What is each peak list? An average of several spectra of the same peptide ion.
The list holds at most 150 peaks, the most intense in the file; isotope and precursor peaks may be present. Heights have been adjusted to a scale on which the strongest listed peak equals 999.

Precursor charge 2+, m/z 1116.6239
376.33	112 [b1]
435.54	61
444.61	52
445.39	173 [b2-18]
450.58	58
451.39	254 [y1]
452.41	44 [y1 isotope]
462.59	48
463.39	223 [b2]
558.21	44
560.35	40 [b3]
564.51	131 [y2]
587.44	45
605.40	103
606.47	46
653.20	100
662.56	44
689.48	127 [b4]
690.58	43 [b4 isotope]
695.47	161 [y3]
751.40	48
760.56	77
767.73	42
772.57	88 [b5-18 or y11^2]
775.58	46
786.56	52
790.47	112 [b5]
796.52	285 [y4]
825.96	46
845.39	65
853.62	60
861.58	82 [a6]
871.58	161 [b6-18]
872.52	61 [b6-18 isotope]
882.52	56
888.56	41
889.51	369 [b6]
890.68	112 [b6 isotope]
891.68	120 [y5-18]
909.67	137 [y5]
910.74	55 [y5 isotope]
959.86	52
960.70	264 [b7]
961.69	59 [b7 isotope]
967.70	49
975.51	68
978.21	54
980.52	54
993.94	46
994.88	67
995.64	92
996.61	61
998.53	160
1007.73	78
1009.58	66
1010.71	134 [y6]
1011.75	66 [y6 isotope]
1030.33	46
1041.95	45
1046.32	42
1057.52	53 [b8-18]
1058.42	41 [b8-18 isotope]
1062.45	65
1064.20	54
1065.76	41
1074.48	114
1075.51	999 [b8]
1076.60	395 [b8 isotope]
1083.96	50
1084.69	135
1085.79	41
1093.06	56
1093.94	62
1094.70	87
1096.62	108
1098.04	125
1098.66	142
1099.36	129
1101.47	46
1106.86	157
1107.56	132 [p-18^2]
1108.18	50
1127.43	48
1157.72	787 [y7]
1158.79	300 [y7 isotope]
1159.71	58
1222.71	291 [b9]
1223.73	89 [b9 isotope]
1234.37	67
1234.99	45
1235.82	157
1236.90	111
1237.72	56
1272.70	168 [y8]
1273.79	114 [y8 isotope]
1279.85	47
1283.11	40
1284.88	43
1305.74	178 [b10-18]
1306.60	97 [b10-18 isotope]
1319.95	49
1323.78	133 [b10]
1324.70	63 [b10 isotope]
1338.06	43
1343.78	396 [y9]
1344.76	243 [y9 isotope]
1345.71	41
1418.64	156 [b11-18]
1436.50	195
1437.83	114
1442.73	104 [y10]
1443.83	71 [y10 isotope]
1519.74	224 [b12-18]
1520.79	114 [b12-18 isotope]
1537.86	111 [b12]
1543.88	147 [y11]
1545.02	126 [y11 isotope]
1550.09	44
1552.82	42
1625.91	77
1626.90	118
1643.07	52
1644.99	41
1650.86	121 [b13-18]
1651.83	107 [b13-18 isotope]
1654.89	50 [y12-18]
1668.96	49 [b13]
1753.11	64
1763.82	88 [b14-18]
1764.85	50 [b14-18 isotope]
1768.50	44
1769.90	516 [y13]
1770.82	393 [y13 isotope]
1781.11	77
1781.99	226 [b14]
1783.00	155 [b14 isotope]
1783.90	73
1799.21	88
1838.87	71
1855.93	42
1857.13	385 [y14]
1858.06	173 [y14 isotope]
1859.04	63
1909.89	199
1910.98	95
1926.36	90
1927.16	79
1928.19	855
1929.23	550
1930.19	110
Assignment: [+304.2054]-ASPETVADFTLTMLK[+304.2054] (very strong, 99%)
Chemical formula: C86[13C]14H166N22[15N]2O30S
Source protein: Fructose-bisphosphate aldolase 3, chloroplastic (FBA3, Q9ZU52)
Taxon: Arabidopsis thaliana
Order taken from the database: none

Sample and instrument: Material from Arabidopsis thaliana was analysed. For these spectra the fragmentation method was CID. Fragment masses are of low resolution, good to about 0.5 m/z.